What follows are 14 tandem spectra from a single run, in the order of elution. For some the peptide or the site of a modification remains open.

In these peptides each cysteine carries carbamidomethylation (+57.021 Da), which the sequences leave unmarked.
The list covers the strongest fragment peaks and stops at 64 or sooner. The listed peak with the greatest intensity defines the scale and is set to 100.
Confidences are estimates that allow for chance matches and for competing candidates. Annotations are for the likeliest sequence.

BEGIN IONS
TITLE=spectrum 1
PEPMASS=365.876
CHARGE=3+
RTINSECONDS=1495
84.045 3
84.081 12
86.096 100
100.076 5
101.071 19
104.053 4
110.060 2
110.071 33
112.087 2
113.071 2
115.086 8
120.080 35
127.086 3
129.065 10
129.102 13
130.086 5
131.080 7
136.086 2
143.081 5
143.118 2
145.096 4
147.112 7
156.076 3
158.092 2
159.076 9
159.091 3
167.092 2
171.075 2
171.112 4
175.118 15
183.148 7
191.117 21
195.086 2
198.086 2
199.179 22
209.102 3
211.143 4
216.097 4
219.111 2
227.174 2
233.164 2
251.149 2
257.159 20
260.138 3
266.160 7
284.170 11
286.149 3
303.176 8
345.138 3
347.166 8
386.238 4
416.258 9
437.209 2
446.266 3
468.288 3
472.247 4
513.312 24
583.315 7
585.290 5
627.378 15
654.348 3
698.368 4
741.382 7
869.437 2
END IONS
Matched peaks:
mz,ion
147.112,y1
284.170,y2
468.288,y4
583.315,y5
654.348,y6
741.382,y7
869.437,y9
227.174,b2
129.102,y1-H2O
130.086,y1-NH3
266.160,y2-H2O
199.179,a2
101.071,GA-CO internal
129.065,GA internal
131.080,AS-CO internal
143.118,IG-CO internal
159.076,AS internal
171.112,IG internal
198.086,GAS-H2O internal
216.097,GAS internal
251.149,IH internal
345.138,ASAD internal
437.209,DAIH internal
84.081,imm. K-NH3
86.096,imm. L/I
110.071,imm. H
Proposed sequence: LIGASADAIHK
Probability: 0.99
Elemental formula: C48H82N14O15
Calculated mass: 1094.6084 Da
Backbone bonds with an ion: 7 of 10
Order not shown by the fragments: G3-A4, A8-I9

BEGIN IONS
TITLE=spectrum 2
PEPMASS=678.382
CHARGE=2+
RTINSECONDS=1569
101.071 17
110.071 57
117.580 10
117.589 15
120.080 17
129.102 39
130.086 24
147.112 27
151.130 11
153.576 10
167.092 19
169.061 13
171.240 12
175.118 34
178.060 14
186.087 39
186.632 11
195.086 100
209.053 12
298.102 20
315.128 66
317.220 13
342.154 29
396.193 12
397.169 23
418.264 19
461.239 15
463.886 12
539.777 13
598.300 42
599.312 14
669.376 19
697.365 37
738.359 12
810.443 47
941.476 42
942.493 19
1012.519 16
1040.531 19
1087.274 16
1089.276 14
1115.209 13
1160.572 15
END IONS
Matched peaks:
mz,ion
147.112,y1
317.220,y3
418.264,y4
697.365,b6
810.443,b7
129.102,y1-H2O
130.086,y1-NH3
461.239,b8-NH3^2
101.071,a1
669.376,prec-H2O^2
Proposed sequence: QSVREPLQTGIK
Probability: 0.90
Elemental formula: C58H102N18O19
Calculated mass: 1354.7569 Da
Backbone bonds with an ion: 5 of 11
Order not shown by the fragments: Q1-P6, G10-I11

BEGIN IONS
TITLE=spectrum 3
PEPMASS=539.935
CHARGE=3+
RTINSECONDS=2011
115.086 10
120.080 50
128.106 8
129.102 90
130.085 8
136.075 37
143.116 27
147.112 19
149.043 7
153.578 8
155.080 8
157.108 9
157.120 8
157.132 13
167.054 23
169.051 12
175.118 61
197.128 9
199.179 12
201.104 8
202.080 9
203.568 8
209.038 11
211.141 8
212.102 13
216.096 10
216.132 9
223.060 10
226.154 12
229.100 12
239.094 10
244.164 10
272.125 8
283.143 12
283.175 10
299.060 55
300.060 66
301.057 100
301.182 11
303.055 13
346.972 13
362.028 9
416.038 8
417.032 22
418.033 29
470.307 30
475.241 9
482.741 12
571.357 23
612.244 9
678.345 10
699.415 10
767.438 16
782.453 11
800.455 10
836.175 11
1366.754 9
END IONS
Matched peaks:
mz,ion
175.118,y1
470.307,y4
571.357,y5
699.415,y6
800.455,y7
202.080,b2
157.108,y1-H2O
782.453,y7-H2O
Proposed sequence: SNQNTCITQTPVVR
Probability: 0.90
Elemental formula: C65H112N22O24S
Calculated mass: 1616.7941 Da
Backbone bonds with an ion: 6 of 13
Order not shown by the fragments: S1-N2, Q3-I7, P11-V13

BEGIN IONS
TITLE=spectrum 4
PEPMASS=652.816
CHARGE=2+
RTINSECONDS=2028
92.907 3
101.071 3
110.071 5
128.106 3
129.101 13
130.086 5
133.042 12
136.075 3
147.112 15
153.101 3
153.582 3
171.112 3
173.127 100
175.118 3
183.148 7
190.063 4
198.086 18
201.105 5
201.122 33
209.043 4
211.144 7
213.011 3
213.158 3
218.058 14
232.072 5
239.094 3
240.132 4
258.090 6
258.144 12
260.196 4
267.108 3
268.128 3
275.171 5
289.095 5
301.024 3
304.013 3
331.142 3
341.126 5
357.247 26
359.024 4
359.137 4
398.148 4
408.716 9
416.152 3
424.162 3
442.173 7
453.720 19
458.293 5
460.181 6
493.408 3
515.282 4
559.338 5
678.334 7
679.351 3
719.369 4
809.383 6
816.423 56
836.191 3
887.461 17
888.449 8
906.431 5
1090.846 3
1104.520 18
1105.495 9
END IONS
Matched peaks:
mz,ion
147.112,y1
260.196,y2
357.247,y3
458.293,y4
559.338,y5
719.369,y6
816.423,y7
408.716,y7^2
887.461,y8
1104.520,y10
201.122,b2
258.144,b3
129.101,y1-H2O
130.086,y1-NH3
240.132,b3-H2O
173.127,a2
171.112,LG internal
183.148,PI-CO internal
190.063,GC-CO internal
211.144,PI internal
218.058,GC internal
232.072,CA internal
258.090,PC internal
289.095,GCA internal
331.142,LGC internal
341.126,PCT-H2O internal
359.137,PCT internal
460.181,PCTT internal
133.042,imm. C(cam)
Proposed sequence: SLGCAPCTTPIK
Probability: 0.99
Elemental formula: C54H93N15O18S2
Calculated mass: 1303.6264 Da
Backbone bonds with an ion: 10 of 11
Order not shown by the fragments: S1-L2

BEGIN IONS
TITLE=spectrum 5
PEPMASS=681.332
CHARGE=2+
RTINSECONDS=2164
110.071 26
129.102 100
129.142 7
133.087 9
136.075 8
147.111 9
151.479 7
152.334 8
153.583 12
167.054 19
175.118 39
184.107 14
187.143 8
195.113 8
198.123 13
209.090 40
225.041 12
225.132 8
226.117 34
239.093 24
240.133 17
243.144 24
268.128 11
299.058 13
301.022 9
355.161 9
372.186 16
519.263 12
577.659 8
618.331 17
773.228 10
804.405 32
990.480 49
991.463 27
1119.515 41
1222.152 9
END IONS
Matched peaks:
mz,ion
175.118,y1
519.263,y4
618.331,y5
804.405,y6
990.480,y8
1119.515,y9
243.144,b2
372.186,b3
225.132,b2-H2O
226.117,b2-NH3
355.161,b3-NH3
Proposed sequence: NKEGEWVVMNR
Probability: 0.99
Elemental formula: C58H92N18O18S
Calculated mass: 1360.6558 Da
Backbone bonds with an ion: 6 of 10
Order not shown by the fragments: N1-K2, G4-E5, V8-N10

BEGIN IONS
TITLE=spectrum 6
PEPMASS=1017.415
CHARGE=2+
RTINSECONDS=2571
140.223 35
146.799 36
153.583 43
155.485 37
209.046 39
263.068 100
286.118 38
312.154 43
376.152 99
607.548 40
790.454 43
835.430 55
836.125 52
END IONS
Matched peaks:
mz,ion
835.430,y9
263.068,b2
376.152,b3
312.154,b3-CH4SO
Proposed sequence: M[Oxidation]DLSSGSCNACGTGGTALMK
Probability: 0.60
Not ruled out: something else (0.40)

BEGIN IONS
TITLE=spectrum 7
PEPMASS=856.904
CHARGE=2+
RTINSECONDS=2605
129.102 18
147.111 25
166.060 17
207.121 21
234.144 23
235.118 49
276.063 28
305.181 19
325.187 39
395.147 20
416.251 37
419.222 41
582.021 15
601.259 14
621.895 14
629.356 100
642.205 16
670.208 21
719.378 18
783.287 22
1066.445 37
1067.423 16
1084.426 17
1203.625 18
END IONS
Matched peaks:
mz,ion
147.111,y1
234.144,y2
305.181,y3
419.222,y4
629.356,y6
1203.625,y11
719.378,y13^2
276.063,b2
670.208,b5
783.287,b6
129.102,y1-H2O
1066.445,b9-H2O
642.205,a5
207.121,PH-CO internal
235.118,PH internal
325.187,PIN internal
395.147,CPH internal
Proposed sequence: DCPHCLSTIPINASK
Probability: 0.99
Elemental formula: C71H117N21O24S2
Calculated mass: 1711.8022 Da
Backbone bonds with an ion: 9 of 14
Order not shown by the fragments: D1-C2, P3-H4, S7-I9, P10-I11

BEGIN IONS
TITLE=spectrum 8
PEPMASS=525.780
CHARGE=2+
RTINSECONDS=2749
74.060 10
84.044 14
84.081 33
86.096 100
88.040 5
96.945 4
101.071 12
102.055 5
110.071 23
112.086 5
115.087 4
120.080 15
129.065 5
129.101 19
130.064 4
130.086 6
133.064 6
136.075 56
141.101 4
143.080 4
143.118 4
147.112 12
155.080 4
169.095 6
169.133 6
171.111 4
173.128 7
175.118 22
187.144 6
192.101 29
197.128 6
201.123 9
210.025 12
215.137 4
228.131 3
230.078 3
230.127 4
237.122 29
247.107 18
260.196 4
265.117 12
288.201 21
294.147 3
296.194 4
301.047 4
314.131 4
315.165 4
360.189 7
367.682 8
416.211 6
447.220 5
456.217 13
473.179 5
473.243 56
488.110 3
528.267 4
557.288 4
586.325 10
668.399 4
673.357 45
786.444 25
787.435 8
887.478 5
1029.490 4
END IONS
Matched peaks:
mz,ion
175.118,y1
473.243,y4
586.325,y5
673.357,y6
786.444,y7
887.478,y8
265.117,b2
456.217,y4-NH3
247.107,b2-H2O
360.189,b3-H2O
447.220,b4-H2O
237.122,a2
173.128,IS-CO internal
187.144,TI-CO internal
197.128,TI-H2O internal
201.123,IS internal
215.137,TI internal
74.060,imm. T
86.096,imm. L/I
112.086,imm. R-NH3
136.075,imm. Y
Proposed sequence: YTISLPSNR
Probability: 0.99
Elemental formula: C46H75N13O15
Calculated mass: 1049.5506 Da
Backbone bonds with an ion: 6 of 8
Order not shown by the fragments: P6-N8

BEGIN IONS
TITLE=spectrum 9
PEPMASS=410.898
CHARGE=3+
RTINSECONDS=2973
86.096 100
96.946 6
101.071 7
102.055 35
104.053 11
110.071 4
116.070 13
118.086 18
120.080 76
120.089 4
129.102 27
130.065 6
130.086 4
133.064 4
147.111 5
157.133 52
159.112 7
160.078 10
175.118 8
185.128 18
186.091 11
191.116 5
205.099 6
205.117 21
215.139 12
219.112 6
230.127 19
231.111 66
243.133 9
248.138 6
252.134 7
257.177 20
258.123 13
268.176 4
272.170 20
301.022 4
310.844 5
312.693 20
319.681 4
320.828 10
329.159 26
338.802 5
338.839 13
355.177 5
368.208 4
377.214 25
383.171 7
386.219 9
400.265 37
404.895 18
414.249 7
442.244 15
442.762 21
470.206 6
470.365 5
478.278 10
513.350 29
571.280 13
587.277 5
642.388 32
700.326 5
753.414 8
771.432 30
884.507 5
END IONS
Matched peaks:
mz,ion
116.070,y1
272.170,y2
400.265,y3
513.350,y4
257.177,y4^2
642.388,y5
771.432,y6
386.219,y6^2
884.507,y7
442.762,y7^2
478.278,y8^2
368.208,y9^3
312.693,y5-H2O^2
753.414,y6-H2O
377.214,y6-H2O^2
258.123,b2-H2O
329.159,b3-H2O
442.244,b4-H2O
571.280,b5-H2O
700.326,b6-H2O
101.071,a1
248.138,a2
404.895,prec-H2O^3
157.133,AL-CO internal
185.128,AL internal
191.116,FA-CO internal
215.139,LE-CO internal
219.112,FA internal
243.133,LE internal
86.096,imm. L/I
102.055,imm. E
120.080,imm. F
Proposed sequence: QFALEELKRP
Probability: 0.99
Elemental formula: C56H91N15O16
Calculated mass: 1229.6768 Da
Backbone bonds with an ion: 9 of 9
Order not shown by the fragments: none

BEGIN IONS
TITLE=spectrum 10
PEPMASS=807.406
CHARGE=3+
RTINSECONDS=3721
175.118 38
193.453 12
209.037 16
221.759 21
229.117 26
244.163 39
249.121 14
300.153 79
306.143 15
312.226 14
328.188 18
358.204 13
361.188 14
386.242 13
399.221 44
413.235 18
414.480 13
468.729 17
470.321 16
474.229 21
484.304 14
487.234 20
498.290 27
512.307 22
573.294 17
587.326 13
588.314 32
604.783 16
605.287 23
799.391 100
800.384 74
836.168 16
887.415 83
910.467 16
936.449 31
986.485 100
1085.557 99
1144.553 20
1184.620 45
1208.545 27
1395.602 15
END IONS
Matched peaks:
mz,ion
175.118,y1
474.229,y4
799.391,y7
936.449,y8
468.729,y8^2
386.242,b4
487.234,b9^2
Proposed sequence: KGTVTDGWQAVEIVHPVESPDR
Probability: 0.90
Elemental formula: C106H166N30O35
Calculated mass: 2419.2132 Da
Backbone bonds with an ion: 6 of 21
Order not shown by the fragments: K1-V4, T5-Q9, A10-V14, P16-E18, S19-D21

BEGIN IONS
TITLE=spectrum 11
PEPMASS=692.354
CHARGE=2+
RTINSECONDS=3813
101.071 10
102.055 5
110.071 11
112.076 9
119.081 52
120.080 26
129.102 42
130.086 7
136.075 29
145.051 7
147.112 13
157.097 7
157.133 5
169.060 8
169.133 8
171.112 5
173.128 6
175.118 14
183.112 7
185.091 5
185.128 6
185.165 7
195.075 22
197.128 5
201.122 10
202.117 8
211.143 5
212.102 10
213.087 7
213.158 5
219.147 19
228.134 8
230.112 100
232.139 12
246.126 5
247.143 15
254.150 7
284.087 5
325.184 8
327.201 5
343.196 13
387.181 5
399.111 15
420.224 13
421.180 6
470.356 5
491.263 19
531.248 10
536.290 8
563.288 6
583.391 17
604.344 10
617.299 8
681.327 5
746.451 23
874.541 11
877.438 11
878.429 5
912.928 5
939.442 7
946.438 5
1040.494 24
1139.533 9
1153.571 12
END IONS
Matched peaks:
mz,ion
147.112,y1
420.224,y3
491.263,y4
604.344,y5
877.438,y8
1040.494,y9
1153.571,y10
230.112,b2
343.196,b3
129.102,y1-H2O
130.086,y1-NH3
212.102,b2-H2O
213.087,b2-NH3
325.184,b3-H2O
946.438,b9-NH3
202.117,a2
387.181,SDAL internal
101.071,imm. Q
136.075,imm. Y
Proposed sequence: TQLYSDALACIK selected as M+1
Probability: 0.90
Elemental formula: C60H99N15O20S
Calculated mass: 1381.6912 Da
Backbone bonds with an ion: 7 of 11
Order not shown by the fragments: T1-Q2, S5-A7, C10-I11

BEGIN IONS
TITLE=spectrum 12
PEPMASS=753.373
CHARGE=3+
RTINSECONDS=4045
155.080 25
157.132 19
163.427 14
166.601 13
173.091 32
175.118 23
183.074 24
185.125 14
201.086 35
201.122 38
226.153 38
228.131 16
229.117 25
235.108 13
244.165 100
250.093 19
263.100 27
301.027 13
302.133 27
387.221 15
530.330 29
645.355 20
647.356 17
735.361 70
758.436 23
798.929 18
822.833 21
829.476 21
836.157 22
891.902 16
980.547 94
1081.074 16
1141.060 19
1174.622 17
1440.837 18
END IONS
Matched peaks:
mz,ion
244.165,y2
530.330,y5
645.355,y6
758.436,y7
829.476,y8
798.929,y15^2
201.086,b2
226.153,y2-H2O
647.356,y12-H2O^2
183.074,b2-H2O
173.091,a2
Proposed sequence: EAFDQAAVDHTMIALDGTKPK
Probability: 0.90
Elemental formula: C98H156N26O33S
Calculated mass: 2257.1049 Da
Backbone bonds with an ion: 7 of 20
Order not shown by the fragments: E1-A2, F3-A6, A7-I13, G17-K19, P20-K21

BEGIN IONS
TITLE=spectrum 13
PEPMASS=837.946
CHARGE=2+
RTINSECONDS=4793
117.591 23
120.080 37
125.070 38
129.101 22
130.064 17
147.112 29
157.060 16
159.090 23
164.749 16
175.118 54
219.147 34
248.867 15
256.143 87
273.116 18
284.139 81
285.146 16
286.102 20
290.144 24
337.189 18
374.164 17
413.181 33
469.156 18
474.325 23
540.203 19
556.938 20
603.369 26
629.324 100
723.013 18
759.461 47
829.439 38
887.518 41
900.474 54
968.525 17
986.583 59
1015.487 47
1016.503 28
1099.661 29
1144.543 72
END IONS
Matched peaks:
mz,ion
147.112,y1
474.325,y4
603.369,y5
759.461,y7
887.518,y8
986.583,y9
1099.661,y10
129.101,y1-H2O
286.102,b3-H2O
829.439,prec-NH3^2
273.116,GSGA internal
Proposed sequence: DSTGSGALVQGVELTLK
Probability: 0.90
Elemental formula: C71H123N19O27
Calculated mass: 1673.8836 Da
Backbone bonds with an ion: 7 of 16
Order not shown by the fragments: D1-A7, G11-V12, L14-L16

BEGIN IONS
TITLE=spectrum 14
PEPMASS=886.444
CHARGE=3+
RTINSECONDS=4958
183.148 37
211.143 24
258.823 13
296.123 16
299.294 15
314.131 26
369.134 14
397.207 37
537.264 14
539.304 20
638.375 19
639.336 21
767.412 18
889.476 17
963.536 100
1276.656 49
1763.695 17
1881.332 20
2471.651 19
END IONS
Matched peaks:
mz,ion
539.304,y5
638.375,y6
767.412,y7
963.536,y9
1276.656,y12
397.207,b4
183.148,PI-CO internal
211.143,PI internal
Proposed sequence: GPIEEALM[Oxidation]GAPIADPTDPVEVGHVAR
Probability: 0.60
Not ruled out: something else (0.40)

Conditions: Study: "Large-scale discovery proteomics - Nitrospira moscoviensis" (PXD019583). Derived from Nitrospira moscoviensis. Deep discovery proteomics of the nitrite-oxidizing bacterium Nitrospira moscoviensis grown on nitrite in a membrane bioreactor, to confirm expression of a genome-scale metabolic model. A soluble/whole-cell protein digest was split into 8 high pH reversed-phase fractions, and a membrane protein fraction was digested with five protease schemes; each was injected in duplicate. Conditions of this sample: run type: fraction series; strain: M-1; genome: NZ_CP011801.1; material: cells; medium: NOB mineral salts medium with nitrite; setting: membrane bioreactor, steady state; extract: soluble protein fraction, high pH reversed-phase fractionated; fraction: high pH fraction 4. Peptides were generated by digestion with trypsin. Spectra were acquired on Q Exactive.